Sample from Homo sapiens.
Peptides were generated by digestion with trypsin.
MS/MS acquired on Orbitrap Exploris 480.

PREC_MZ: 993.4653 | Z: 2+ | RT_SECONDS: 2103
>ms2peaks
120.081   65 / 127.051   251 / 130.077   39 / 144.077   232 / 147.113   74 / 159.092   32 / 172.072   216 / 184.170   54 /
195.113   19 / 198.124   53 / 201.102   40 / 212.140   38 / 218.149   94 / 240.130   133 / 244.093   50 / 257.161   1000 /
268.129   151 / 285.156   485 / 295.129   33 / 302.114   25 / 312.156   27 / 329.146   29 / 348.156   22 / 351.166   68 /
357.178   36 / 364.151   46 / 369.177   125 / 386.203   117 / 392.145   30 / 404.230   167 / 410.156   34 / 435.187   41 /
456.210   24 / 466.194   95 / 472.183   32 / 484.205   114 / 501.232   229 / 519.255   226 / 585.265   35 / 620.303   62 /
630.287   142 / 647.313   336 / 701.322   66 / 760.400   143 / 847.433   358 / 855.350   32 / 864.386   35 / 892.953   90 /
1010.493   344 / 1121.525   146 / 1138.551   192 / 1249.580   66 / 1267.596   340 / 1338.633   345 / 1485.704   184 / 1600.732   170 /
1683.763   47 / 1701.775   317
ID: [+57.0215]-NLTDFAEQYSIQDWAK, 60%; something unlisted, 40%
Neutral mass: 1984.916 Da
Fragment matches:
mz,ion
147.11,y1
218.15,y2
404.23,y3
519.26,y4
647.31,y5
760.40,y6
847.43,y7
1010.49,y8
1138.55,y9
1267.60,y10
1338.63,y11
1485.70,y12
1600.73,y13
1701.78,y14
172.07,b1
285.16,b2
386.20,b3
501.23,b4
1121.53,y9-NH3
1249.58,y10-H2O
1683.76,y14-H2O
268.13,b2-NH3
369.18,b3-NH3
484.21,b4-NH3
630.29,b5-H2O
701.32,b6-H2O
144.08,a1
257.16,a2
244.09,int QD
302.11,int DW
329.15,int AEQ
348.16,int FAE
357.18,int IQD
364.15,int TDF
435.19,int TDFA
120.08,imm(F)
159.09,imm(W)